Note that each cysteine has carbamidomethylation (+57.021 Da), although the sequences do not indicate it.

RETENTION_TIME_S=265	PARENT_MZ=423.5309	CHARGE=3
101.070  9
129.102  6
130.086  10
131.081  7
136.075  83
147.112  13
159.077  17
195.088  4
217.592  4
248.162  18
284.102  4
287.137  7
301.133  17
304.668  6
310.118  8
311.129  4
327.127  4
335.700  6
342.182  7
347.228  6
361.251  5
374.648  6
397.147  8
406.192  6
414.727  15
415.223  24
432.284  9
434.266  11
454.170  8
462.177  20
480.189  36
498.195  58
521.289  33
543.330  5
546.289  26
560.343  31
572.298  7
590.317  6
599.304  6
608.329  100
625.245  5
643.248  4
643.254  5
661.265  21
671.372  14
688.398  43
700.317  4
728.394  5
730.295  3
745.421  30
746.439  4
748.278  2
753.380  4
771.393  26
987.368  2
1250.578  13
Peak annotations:
129.102  y_1-H2O
130.086  y_1-NH3
136.075  Y immonium
147.112  y_1
195.088  b_2
304.668  y_6++
310.118  b_3
347.228  y_3
374.648  b_7++
397.147  b_4
434.266  y_4
480.189  b_5-H2O
498.195  b_5
521.289  y_5
590.317  y_6-H2O
608.329  y_6
643.248  b_6-H2O
661.265  b_6
748.278  b_7
753.380  y_7-H2O
771.393  y_7
Rank 1: HGDSTYSSSTVK
Match confidence: 0.99
Runners-up: nothing close
PTMs: none
Formula: C52H81N15O22
Order not fixed by the main ion series: H1-G2, T10-V11
Likely co-fragmented peptide: TGQQALTK [z=2] - b_2 159.077, y_2 248.162, b_3 287.137, y_4 432.284, y_5 560.343, y_6 688.398, y_7 745.421

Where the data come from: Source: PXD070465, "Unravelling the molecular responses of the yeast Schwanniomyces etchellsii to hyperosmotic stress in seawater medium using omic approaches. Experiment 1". Conditions of this sample: organism: Schwanniomyces etchellsii; strain: CECT 11406; material: yeast cells. The protease here was trypsin. Mass spectrometer used: TripleTOF 6600+.